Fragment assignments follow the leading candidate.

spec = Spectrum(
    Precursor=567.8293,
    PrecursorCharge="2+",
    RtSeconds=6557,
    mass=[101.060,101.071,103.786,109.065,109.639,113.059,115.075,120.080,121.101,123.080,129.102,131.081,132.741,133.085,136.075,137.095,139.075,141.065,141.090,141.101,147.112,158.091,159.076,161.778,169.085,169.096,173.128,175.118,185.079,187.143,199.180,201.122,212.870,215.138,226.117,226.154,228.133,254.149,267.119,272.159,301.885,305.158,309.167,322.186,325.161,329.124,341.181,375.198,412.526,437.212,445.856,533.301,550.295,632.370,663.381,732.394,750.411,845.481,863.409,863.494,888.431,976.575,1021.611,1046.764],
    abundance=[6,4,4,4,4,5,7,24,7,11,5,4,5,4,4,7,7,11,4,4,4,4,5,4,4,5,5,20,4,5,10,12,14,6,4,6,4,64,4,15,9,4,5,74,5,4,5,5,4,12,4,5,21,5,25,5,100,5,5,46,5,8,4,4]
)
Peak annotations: 175.118 is y(1) +R; 322.186 is y(2) +F; 437.212 is y(3) +D; 550.295 is y(4) +L; 663.381 is y(5) +L; 750.411 is y(6) +S; 863.494 is y(7) +L; 976.575 is y(8) +L; 159.076 is b(2) +GT; 272.159 is b(3) +L; 158.091 is y(1)-NH3; 305.158 is y(2)-NH3; 732.394 is y(6)-H2O; 845.481 is y(7)-H2O; 141.065 is b(2)-H2O; 254.149 is b(3)-H2O; 131.081 is a(2); 173.128 is internal-LS-CO; 187.143 is internal-TL-CO; 201.122 is internal-LS; 215.138 is internal-TL; 120.080 is immonium F
Possible identities:
1. GTLLSLLDFR | 99%
Modifications: none
Elemental formula: C52H87N13O15
Intensity explained: 68%
Source protein: Thrombospondin-3 (THBS3, A0A2B4ST53)
Residues: 198-207
Species: Stylophora pistillata
Observed mass: 1133.644 Da

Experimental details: Sample source (organism): Stylophora pistillata. Experimental condition: material: skeleton (cleaned skeletal powder); treatment: BS3 cross-linking; extract: EDTA-insoluble skeletal organic matrix. Digestion: trypsin. Instrument: Q Exactive HF.